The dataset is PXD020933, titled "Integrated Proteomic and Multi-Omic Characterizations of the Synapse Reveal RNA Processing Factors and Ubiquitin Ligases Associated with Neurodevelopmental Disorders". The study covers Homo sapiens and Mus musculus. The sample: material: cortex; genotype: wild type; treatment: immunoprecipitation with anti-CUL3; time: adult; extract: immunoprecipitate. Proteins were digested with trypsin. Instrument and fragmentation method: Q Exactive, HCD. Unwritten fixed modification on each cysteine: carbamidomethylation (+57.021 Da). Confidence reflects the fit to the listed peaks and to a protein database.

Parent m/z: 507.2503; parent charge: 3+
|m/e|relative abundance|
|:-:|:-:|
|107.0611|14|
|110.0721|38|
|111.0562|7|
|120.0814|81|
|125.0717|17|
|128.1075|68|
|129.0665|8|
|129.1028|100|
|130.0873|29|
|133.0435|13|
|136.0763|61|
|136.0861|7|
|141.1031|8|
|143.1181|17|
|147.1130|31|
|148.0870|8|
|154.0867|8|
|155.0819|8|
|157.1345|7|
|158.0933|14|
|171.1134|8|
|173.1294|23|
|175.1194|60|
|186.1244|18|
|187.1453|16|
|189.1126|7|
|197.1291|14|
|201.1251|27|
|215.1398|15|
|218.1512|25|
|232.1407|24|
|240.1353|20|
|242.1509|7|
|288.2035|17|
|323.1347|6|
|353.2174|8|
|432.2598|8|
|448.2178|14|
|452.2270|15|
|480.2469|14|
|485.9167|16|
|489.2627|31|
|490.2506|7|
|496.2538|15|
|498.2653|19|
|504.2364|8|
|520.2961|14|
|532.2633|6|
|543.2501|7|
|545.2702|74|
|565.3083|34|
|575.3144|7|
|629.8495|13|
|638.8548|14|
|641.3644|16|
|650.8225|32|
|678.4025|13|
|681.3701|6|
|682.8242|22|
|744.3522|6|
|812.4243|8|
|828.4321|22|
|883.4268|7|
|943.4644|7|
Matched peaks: immonium F (120.0814) | a1 (128.1075) | y1-17 (158.0933) | y1 (175.1194) | a2 (215.1398) | y2 (232.1407) | y4 (448.2178) | parent-64^3+ (485.9167) | b4-17 (496.2538) | y9^2+ (504.2364) | y5 (545.2702) | y12-64^2+ (650.8225) | b6 (681.3701) | y12^2+ (682.8242) | b7 (828.4321) | y9-64 (943.4644)
Sequences that fit: {"[Acetyl]-LSNRPAFM[Oxidation]PSEGR": "90%"}
PTMs: acetylation on the N-terminus and oxidation on M8
Calculated mass: 1518.7249 Da
Share of listed intensity explained: 37%
Backbone bonds with an ion: 8 of 12
Observed mass: 1518.729 Da
Stretches of unproven order: S2-R4, P5-A6, S10-E11